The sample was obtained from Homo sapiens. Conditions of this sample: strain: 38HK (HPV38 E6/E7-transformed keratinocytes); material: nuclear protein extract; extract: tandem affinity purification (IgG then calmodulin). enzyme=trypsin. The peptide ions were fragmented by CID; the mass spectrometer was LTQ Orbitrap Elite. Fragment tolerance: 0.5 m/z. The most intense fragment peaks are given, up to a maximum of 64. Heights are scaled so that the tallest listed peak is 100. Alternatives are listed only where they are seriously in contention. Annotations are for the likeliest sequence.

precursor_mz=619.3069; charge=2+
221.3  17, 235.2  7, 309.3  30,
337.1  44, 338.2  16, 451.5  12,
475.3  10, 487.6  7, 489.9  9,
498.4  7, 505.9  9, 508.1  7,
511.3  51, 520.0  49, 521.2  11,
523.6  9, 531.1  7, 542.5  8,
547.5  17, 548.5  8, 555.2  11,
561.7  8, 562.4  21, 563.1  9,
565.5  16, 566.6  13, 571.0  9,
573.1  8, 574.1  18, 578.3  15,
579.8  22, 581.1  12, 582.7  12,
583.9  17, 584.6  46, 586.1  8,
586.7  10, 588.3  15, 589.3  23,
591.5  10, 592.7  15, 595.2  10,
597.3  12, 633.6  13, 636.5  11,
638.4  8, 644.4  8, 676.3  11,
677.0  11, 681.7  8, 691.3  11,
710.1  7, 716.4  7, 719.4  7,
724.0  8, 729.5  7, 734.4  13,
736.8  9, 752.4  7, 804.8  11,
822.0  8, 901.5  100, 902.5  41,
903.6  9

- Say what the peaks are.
  338.2 = y2 +YR | 475.3 = y3 +H | 562.4 = y4 +S | 691.3 = y5 +E | 901.5 = y7 +PL | 451.5 = y7^2 | 520.0 = y8^2 +H | 583.9 = y10^2 +GA | 337.1 = b4 | 547.5 = b6 +PL | 309.3 = a4 | 548.5 = b6 iso1 | 902.5 = y7 iso1

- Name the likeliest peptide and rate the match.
  AGAHPLESHYR
Conf.: 99%
Not ruled out: -